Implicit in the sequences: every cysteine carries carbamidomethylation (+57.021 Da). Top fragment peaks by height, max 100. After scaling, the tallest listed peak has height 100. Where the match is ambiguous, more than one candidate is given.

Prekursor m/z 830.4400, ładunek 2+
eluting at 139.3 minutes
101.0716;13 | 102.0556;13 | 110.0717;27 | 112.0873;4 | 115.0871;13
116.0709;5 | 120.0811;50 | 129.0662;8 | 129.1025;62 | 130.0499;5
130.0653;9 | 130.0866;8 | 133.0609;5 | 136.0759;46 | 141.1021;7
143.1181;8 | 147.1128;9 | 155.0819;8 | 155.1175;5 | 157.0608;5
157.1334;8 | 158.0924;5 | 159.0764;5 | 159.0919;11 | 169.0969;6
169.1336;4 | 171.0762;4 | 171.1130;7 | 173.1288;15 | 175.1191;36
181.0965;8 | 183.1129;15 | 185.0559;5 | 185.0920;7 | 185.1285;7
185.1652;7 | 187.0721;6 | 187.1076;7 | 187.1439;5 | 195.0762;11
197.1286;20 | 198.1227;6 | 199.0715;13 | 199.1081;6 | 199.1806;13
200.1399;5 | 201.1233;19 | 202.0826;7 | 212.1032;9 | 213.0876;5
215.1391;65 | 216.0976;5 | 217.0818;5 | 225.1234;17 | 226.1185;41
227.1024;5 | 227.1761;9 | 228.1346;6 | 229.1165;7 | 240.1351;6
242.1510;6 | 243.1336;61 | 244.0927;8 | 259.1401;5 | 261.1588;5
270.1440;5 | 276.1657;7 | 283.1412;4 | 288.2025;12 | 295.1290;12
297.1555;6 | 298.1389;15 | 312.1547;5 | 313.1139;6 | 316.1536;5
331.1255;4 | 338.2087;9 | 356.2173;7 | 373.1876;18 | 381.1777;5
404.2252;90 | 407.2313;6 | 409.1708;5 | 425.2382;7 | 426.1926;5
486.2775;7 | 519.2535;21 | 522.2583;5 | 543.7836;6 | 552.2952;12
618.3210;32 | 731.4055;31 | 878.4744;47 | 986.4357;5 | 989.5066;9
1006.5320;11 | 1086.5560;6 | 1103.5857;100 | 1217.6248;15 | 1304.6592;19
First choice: ELLSNPQFIVDGATR (prob. 0.99)
Elemental formula: C73H118N20O24; Calculated mass: 1658.8628 Da; Bonds covered: 12 of 14; Order not fixed by the main ion series: E1-L2, G12-A13
Annotated peaks: {"101.0716": "imm. Q", "102.0556": "a1", "112.0873": "imm. R-NH3", "120.0811": "imm. F", "129.0662": "internal GA", "158.0924": "y1-NH3", "173.1288": "internal LS-CO", "175.1191": "y1", "183.1129": "internal LS-H2O", "198.1227": "internal PQ-CO", "199.1806": "internal LL-CO", "201.1233": "internal LS", "202.0826": "internal SN", "212.1032": "internal NP", "215.1391": "a2", "225.1234": "b2-H2O", "226.1185": "internal PQ", "227.1761": "internal LL", "243.1336": "b2", "244.0927": "internal DGA", "259.1401": "y2-NH3", "261.1588": "internal FI", "276.1657": "y2", "338.2087": "b3-H2O", "356.2173": "b3", "373.1876": "internal PQF", "404.2252": "y4", "425.2382": "b4-H2O", "519.2535": "y5", "543.7836": "y10-NH3++", "552.2952": "y10++", "618.3210": "y6", "731.4055": "y7", "878.4744": "y8", "989.5066": "y9-NH3", "1006.5320": "y9", "1086.5560": "y10-NH3", "1103.5857": "y10", "1217.6248": "y11", "1304.6592": "y12"}

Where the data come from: The sample was prepared from Homo sapiens. Sample details: material: peripheral blood mononuclear cells; treatment: inflammatory stimulation plus dexamethasone; extract: cytoplasmic proteins. Dissociation method: HCD.